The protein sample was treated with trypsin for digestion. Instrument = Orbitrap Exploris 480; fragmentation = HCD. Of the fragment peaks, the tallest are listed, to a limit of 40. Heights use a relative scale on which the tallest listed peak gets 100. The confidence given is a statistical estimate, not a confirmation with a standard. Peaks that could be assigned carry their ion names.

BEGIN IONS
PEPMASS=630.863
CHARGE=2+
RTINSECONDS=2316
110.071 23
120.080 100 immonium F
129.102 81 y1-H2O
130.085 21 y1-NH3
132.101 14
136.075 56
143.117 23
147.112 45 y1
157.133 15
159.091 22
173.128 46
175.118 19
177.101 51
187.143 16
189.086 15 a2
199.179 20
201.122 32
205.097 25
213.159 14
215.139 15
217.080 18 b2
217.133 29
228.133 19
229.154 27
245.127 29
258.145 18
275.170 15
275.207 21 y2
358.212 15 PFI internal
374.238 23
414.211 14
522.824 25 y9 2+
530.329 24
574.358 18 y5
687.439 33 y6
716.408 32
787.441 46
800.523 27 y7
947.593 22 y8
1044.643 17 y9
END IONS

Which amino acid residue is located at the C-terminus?
The residue is lysine (K).

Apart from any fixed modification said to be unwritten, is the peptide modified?
No modification to report.

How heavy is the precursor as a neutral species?
1259.711 Da, the result of (m/z minus 1.00728) times 2.

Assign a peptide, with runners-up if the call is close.
ESPFILLADKK
How sure: almost certain

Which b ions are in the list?
b2.

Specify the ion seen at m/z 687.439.
The signal at m/z 687.439 is annotated y6: the last 6 residues (LLADKK), charge 1+.

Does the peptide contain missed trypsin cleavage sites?
Cleavage was missed after K10, for a total of 1.